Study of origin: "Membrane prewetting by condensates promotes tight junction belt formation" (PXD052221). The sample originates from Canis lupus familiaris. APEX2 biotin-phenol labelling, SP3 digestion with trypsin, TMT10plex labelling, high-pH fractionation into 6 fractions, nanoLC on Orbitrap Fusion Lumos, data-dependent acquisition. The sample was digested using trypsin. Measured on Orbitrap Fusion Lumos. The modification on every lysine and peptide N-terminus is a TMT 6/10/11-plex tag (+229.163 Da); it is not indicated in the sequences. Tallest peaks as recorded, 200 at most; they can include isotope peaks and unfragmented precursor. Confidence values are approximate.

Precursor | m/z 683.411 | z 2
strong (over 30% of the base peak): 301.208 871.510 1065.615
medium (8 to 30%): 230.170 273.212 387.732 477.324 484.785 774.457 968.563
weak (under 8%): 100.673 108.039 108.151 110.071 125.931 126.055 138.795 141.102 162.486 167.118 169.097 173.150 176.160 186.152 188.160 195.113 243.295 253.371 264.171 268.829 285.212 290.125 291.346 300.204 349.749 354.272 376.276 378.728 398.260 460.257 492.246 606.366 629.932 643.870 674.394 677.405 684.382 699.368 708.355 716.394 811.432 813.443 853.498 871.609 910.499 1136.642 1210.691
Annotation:
| m/z | ion |
|---|---|
| 376.28 | y1 +K |
| 477.32 | y2 +T |
| 606.37 | y3 +E |
| 677.41 | y4 +A |
| 774.46 | y5 +P |
| 387.73 | y5^2 |
| 871.51 | y6 +P |
| 968.56 | y7 +P |
| 484.79 | y7^2 |
| 1065.62 | y8 +P |
| 301.21 | b1 +A |
| 398.26 | b2 +P |
| 378.73 | y5-18^2 |
| 853.50 | y6-18 |
| 273.21 | a1 |
| 141.10 | internal-PA-28 |
| 167.12 | internal-PP-28 |
| 169.10 | internal-PA |
| 195.11 | internal-PP |
| 460.26 | internal-PPPPA |
| 492.25 | internal-PPPAE |
| 230.17 | intact tag |
Leading candidate: APPPPAETK
Confidence: 0.99
Share of listed intensity explained: 88% | Bond coverage: 8 of 8 | Neutral mass: 1364.807 Da | Order not shown by the fragments: none